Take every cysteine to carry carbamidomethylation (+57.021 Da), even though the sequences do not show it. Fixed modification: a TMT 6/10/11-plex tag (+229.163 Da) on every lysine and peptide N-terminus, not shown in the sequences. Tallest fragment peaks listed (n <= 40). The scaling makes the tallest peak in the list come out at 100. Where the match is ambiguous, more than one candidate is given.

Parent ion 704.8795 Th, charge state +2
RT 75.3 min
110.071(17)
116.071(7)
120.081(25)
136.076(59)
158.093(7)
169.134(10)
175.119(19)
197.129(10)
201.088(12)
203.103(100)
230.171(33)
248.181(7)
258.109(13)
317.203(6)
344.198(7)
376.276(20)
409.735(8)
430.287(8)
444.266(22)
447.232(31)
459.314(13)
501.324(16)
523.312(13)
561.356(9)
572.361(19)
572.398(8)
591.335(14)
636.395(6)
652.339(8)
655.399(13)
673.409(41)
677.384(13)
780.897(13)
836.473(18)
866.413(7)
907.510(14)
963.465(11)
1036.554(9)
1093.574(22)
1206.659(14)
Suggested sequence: SIAATYAEGLPS
Certainty: very high, 99%
PTMs: only the fixed ones; Organism: Synechococcus elongatus; Order taken from the database: P11-S12
Fragment annotation:
110.071(17) (?)
116.071(7) (?)
120.081(25) (?)
136.076(59) (Y immonium)
158.093(7) (?)
169.134(10) (?)
175.119(19) (?)
197.129(10) (?)
201.088(12) (internal AE)
203.103(100) (y2)
230.171(33) (intact tag)
248.181(7) (?)
258.109(13) (internal AEG)
317.203(6) (b1)
344.198(7) (?)
376.276(20) (?)
409.735(8) (?)
430.287(8) (b2)
444.266(22) (?)
447.232(31) (?)
459.314(13) (?)
501.324(16) (b3)
523.312(13) (?)
561.356(9) (?)
572.361(19) (b4)
572.398(8) (?)
591.335(14) (?)
636.395(6) (?)
652.339(8) (?)
655.399(13) (b5-H2O)
673.409(41) (b5)
677.384(13) (?)
780.897(13) (?)
836.473(18) (b6)
866.413(7) (?)
907.510(14) (b7)
963.465(11) (?)
1036.554(9) (b8)
1093.574(22) (b9)
1206.659(14) (b10)

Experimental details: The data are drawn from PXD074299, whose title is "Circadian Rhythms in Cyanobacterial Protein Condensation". Sample origin: Synechococcus elongatus PCC 7942 = FACHB-805. Recorded for this sample: strain: PCC 7942; time: dawn; extract: insoluble pellet fraction. Protein digestion was performed with trypsin. The fragmentation method was HCD, and the measurements were made on Orbitrap Fusion Lumos.